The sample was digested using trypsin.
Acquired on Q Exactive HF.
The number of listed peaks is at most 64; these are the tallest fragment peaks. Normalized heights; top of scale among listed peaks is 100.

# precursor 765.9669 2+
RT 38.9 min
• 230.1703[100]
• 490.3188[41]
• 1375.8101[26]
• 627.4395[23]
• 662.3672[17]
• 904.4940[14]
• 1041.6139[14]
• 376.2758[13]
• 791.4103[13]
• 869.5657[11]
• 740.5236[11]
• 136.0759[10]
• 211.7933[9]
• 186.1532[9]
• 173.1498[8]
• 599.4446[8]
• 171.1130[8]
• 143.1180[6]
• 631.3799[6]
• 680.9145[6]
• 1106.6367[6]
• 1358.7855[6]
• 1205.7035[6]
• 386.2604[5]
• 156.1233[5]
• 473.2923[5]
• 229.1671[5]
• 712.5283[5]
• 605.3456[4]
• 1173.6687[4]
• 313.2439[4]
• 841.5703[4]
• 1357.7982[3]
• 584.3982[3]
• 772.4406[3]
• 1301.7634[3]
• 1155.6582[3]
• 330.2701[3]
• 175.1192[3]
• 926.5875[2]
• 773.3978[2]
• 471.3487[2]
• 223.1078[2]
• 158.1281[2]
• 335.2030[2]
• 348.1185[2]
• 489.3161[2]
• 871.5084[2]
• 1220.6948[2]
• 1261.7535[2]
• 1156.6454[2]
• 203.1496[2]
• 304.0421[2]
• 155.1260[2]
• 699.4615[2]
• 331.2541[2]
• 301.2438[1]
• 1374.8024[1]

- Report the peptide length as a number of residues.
  Residues: 10.

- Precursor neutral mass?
  Applying (m/z − 1.00728) × 2 yields 1529.919 Da.

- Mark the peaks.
  376.2758 (y1+), 490.3188 (y2+), 605.3456 (y3+), 662.3672 (y4+), 791.4103 (y5+), 904.4940 (y6+), 1261.7535 (y7+), 631.3799 (y7++), 680.9145 (y8++), 171.1130 (b2+), 627.4395 (b4+), 740.5236 (b5+), 869.5657 (b6+), 926.5875 (b7+), 1041.6139 (b8+), 1155.6582 (b9+), 473.2923 (y2-NH3+), 773.3978 (y5-H2O+), 143.1180 (a2+), 599.4446 (a4+), 712.5283 (a5+), 841.5703 (a6+), 471.3487 (internal-K[TMT6plex]L), 699.4615 (internal-VK[TMT6plex]LE), 230.1703 (cleaved tag)

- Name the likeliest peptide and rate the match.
  AVVK[TMT6plex]LEGDNK[TMT6plex] [99%]

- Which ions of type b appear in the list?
  b2, b4, b5, b6, b7, b8 and b9.

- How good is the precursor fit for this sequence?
  The deviation from the calculated m/z of 765.9664 is +0.6 ppm.